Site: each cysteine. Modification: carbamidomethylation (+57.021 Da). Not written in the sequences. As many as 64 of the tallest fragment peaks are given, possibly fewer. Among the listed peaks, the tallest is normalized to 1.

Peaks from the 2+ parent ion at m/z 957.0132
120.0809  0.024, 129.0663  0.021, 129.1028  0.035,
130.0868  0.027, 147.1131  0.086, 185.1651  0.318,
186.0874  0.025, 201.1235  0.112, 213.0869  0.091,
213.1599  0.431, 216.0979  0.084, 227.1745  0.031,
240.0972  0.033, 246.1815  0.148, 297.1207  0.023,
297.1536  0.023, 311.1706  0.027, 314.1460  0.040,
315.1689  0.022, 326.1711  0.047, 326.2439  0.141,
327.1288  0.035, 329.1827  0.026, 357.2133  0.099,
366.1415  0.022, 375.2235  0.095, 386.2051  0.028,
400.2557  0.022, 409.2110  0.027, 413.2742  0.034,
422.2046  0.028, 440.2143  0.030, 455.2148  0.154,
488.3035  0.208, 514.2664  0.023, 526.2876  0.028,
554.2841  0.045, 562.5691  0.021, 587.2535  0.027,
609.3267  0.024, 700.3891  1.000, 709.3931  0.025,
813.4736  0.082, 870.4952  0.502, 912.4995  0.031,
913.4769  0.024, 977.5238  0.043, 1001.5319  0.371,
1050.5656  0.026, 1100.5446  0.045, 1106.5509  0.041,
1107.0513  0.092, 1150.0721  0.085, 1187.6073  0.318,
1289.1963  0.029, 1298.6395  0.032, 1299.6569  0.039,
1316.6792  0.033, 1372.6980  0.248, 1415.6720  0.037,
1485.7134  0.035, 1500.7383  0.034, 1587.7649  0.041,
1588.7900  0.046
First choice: VILSQGQWMGLPDLEVK, 0.99
Modified residues: none
Molecular formula: C87H141N21O25S
Calculated mass: 1912.0128 Da
Precursor error: -0.5 ppm
Bond coverage: 13 of 16
From protein: Oxidative stress-induced growth inhibitor 1 (OSGIN1, Q9UJX0)
Measured neutral mass: 1912.012 Da
Order not shown by the fragments: V1-I2, G6-Q7, P12-D13
Annotated peaks: 700.3891 -> y6, 870.4952 -> y8, 213.1599 -> b2, 1001.5319 -> y9, 1187.6073 -> y10, 185.1651 -> a2, 1372.6980 -> y12, 488.3035 -> y4, 455.2148 -> internal-PDLE, 246.1815 -> y2, 326.2439 -> b3, 201.1235 -> internal-LS, 357.2133 -> y3-H2O, 375.2235 -> y3, 213.0869 -> internal-PD, 147.1131 -> y1, 216.0979 -> internal-SQ, 813.4736 -> y7, 326.1711 -> internal-LPD, 554.2841 -> internal-PDLEV, 1100.5446 -> b10, 1587.7649 -> y14, 314.1460 -> internal-QGQ, 129.1028 -> y1-H2O, 1500.7383 -> y13, 413.2742 -> b4, 1298.6395 -> y11-NH3, 912.4995 -> b8, 227.1745 -> internal-IL, 386.2051 -> internal-LSQG, 130.0868 -> y1-NH3, 311.1706 -> internal-LSQ-H2O, 329.1827 -> internal-LSQ, 186.0874 -> internal-QG, 709.3931 -> b7-NH3

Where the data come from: This sample is of Homo sapiens origin. These are HCD spectra.